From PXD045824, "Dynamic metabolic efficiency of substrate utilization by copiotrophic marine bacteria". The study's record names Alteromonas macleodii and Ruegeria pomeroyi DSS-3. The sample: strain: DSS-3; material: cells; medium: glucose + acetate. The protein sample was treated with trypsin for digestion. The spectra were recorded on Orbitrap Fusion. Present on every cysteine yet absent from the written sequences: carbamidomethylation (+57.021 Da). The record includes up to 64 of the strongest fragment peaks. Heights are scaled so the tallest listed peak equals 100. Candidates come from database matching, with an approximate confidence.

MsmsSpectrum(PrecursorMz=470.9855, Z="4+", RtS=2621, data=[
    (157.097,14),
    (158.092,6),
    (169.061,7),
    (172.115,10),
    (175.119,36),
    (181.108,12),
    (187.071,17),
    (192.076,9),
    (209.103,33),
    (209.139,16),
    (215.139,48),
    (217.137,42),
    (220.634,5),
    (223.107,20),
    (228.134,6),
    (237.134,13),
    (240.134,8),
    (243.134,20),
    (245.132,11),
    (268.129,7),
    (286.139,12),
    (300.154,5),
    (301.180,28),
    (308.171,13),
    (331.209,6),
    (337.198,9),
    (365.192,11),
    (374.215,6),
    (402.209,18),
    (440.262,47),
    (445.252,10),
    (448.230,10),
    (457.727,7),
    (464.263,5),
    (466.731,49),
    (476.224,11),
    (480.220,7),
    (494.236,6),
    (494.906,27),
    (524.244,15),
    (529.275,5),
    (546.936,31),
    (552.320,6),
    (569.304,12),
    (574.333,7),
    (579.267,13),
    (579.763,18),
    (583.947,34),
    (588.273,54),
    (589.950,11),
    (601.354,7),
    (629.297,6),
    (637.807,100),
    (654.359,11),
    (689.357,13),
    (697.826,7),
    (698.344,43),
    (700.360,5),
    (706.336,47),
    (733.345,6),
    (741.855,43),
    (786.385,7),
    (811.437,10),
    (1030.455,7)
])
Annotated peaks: y1 +R (175.119) | y3 +GV (331.209) | y4 +N (445.252) | y5 +R (601.354) | y5++ (301.180) | y7++ +SD (402.209) | y8++ +E (466.731) | y9++ +D (524.244) | y10++ +Q (588.273) | y11++ +V (637.807) | y12++ +H (706.336) | y13++ +A (741.855) | y13+++ (494.906) | y15+++ +GV (546.936) | y16+++ +E (589.950) | b2 +IE (243.134) | b3 +G (300.154) | y1-NH3 (158.092) | y7-NH3 (786.385) | y8-H2O++ (457.727) | y9-NH3 (1030.455) | y10-H2O++ (579.267) | y10-NH3++ (579.763) | y11-NH3++ (629.297) | y12-NH3++ (697.826) | y13-NH3++ (733.345) | a2 (215.139) | int GV (157.097) | int EG-H2O (169.061) | int AH-CO (181.108) | int EG (187.071) | int AH (209.103) | int HV-CO (209.139) | int VQ (228.134) | int HV (237.134) | int EGV-H2O (268.129) | int EGV (286.139) | int VAH (308.171) | int HVQ (365.192) | int HVQD (480.220)
Ranked matches: {"IEGVAHVQDESDRNGVR": "99%"}
Modifications: none; Formula: C76H125N27O29; Monoisotopic mass: 1879.9137 Da; Mass error: -0.4 ppm; Explained intensity: 70%; Protein match: DNA gyrase subunit A (gyrA, Q5LRS4); Position in protein: 300-316; Organism: Ruegeria pomeroyi; Precursor neutral mass: 1879.913 Da; Order taken from the database: S11-D12, G15-V16